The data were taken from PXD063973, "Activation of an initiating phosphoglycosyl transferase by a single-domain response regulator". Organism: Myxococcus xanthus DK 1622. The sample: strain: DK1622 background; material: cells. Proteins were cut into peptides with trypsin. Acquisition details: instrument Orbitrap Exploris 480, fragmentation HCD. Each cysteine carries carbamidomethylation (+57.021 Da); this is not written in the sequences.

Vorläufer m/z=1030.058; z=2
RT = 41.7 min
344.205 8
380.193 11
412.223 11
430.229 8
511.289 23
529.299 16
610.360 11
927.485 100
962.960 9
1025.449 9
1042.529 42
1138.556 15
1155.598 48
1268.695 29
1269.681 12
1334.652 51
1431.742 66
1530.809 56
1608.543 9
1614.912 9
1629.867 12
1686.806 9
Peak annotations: 927.485 = y8; 1431.742 = y12; 1530.809 = y13; 1155.598 = y10; 1268.695 = y11; 511.289 = b6-H2O; 529.299 = b6; 1138.556 = y10-NH3; 1629.867 = y14; 412.223 = b5-H2O; 610.360 = b7-H2O; 430.229 = b5
Sequences that fit:
  GTGTLVVYLLDPNIEDAIR - probable
PTMs: none; Formula: C92H151N23O30; Monoisotopic mass: 2058.0997 Da; Intensity explained: 70%; Bond coverage: 6 of 18; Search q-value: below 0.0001; Protein match: Type III secretion protein LcrD/AscV (MXAN_2463, Q1D9J0); Protein's organism: Myxococcus xanthus; Measured neutral mass: 2058.101 Da